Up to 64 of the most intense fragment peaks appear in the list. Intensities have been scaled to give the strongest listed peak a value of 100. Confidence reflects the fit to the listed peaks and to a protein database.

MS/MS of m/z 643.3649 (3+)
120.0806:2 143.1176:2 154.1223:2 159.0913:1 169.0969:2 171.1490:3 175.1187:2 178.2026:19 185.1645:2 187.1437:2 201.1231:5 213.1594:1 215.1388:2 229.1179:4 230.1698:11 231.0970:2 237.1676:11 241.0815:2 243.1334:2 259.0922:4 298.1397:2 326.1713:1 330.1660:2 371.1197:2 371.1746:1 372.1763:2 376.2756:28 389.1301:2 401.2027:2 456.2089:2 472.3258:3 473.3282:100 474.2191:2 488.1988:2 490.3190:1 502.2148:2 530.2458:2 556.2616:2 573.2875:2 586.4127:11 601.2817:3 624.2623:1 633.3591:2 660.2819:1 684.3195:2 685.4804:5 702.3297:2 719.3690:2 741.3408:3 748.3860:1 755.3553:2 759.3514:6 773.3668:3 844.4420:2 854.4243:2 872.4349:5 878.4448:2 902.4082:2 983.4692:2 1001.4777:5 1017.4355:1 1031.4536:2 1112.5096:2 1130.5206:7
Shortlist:
1. VEGSDITGIEEIVIPK[TMT6plex] - confident
Modifications: a TMT 6/10/11-plex tag on K16
Formula: C83[13C]4H147N18[15N]O29
Monoisotopic mass: 1927.0717 Da
Share of listed intensity explained: 77%
Bonds covered: 12 of 15
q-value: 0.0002
Protein's organism: Mus musculus
Observed mass: 1927.073 Da
Order taken from the database: V1-E2, G3-D5
Annotated peaks:
120.0806 2 ?
143.1176 2 ?
154.1223 2 ?
159.0913 1 ?
169.0969 2 ?
171.1490 3 ?
175.1187 2 ?
178.2026 19 ?
185.1645 2 int(IV-CO)
187.1437 2 int(IT-CO)
201.1231 5 a2
213.1594 1 int(IV)
215.1388 2 int(IT)
229.1179 4 b2
230.1698 11 intact tag
231.0970 2 int(EE-CO)
237.1676 11 y2²⁺
241.0815 2 int(EE-H2O)
243.1334 2 int(IE)
259.0922 4 int(EE)
298.1397 2 ?
326.1713 1 ?
330.1660 2 int(DIT)
371.1197 2 ?
371.1746 1 ?
372.1763 2 int(IEE)
376.2756 28 y1
389.1301 2 int(EGSD)
401.2027 2 int(TGIE)
456.2089 2 ?
472.3258 3 ?
473.3282 100 y2
474.2191 2 ?
488.1988 2 b5
490.3190 1 ?
502.2148 2 ?
530.2458 2 ?
556.2616 2 ?
573.2875 2 a6
586.4127 11 y3
601.2817 3 b6
624.2623 1 ?
633.3591 2 ?
660.2819 1 ?
684.3195 2 b7-H2O
685.4804 5 y4
702.3297 2 b7
719.3690 2 ?
741.3408 3 b8-H2O
748.3860 1 ?
755.3553 2 ?
759.3514 6 b8
773.3668 3 ?
844.4420 2 a9
854.4243 2 b9-H2O
872.4349 5 b9
878.4448 2 ?
902.4082 2 ?
983.4692 2 b10-H2O
1001.4777 5 b10
1017.4355 1 ?
1031.4536 2 ?
1112.5096 2 b11-H2O
1130.5206 7 b11

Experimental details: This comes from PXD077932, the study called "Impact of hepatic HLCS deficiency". The sample originates from Mus musculus. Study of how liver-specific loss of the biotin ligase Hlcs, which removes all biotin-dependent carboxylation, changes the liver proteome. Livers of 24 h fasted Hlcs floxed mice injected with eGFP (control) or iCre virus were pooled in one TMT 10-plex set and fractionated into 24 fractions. The sample: run type: fraction series; material: liver; genotype: Hlcs floxed; time: 24 h fasted; tmt mix: eGFP-injected control and iCre-injected Hlcs liver knockout; fraction: 19. The digestion used trypsin. MS/MS on Orbitrap Fusion Lumos, fragmentation by HCD.